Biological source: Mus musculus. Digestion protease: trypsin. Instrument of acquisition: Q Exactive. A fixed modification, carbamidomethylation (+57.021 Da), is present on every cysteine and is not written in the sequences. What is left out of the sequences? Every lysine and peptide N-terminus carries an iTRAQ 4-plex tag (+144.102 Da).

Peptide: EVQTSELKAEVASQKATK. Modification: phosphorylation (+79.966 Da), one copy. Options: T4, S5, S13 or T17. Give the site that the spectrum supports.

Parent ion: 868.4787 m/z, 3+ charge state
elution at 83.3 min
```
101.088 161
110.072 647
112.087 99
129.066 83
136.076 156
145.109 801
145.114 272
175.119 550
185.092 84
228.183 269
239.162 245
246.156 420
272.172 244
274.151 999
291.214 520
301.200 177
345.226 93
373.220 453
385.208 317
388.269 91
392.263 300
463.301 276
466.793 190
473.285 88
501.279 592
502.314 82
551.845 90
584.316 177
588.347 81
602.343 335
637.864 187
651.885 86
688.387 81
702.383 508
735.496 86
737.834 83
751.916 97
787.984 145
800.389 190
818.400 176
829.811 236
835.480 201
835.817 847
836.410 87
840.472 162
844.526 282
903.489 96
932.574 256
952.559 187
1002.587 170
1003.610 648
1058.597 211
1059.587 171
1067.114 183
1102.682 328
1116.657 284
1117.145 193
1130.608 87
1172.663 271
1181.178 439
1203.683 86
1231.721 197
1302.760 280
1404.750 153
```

S13 accounts for y2 at 392.263, y3 at 463.301 and y4 at 735.496, which T17 cannot do. Ion(s) b8^2 at 602.343, b9^2 at 637.864 and b10^2 at 702.383: match for S13, no match for S5. There is a fit between b8^2 at 602.343, b9^2 at 637.864 and b10^2 at 702.383 and S13, and none between b8^2 at 602.343, b9^2 at 637.864 and b10^2 at 702.383 and T4. site: S13 | peptide: EVQTSELKAEVAS(+79.97)QKATK.

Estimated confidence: almost certain, 99%
Fragment matches:
* 291.214 = y1
* 392.263 = y2
* 463.301 = y3
* 735.496 = y4
* 274.151 = b1
* 373.220 = b2
* 501.279 = b3
* 818.400 = b6
* 1203.683 = b8
* 602.343 = b8^2
* 637.864 = b9^2
* 702.383 = b10^2
* 751.916 = b11^2
* 932.574 = y6-H3PO4
* 466.793 = y6-H3PO4^2
* 1003.610 = y7-H3PO4
* 502.314 = y7-H3PO4^2
* 1102.682 = y8-H3PO4
* 551.845 = y8-H3PO4^2
* 1231.721 = y9-H3PO4
* 1302.760 = y10-H3PO4
* 651.885 = y10-H3PO4^2
* 787.984 = y11-H3PO4^2
* 844.526 = y12-H3PO4^2
* 952.559 = y14-H3PO4^2
* 1067.114 = y16-H3PO4^2
* 1116.657 = y17-H3PO4^2
* 584.316 = b4-H2O
* 800.389 = b6-H2O
* 246.156 = a1
* 345.226 = a2
* 473.285 = a3
* 835.817 = parent-H3PO4^3
* 145.109 = cleaved tag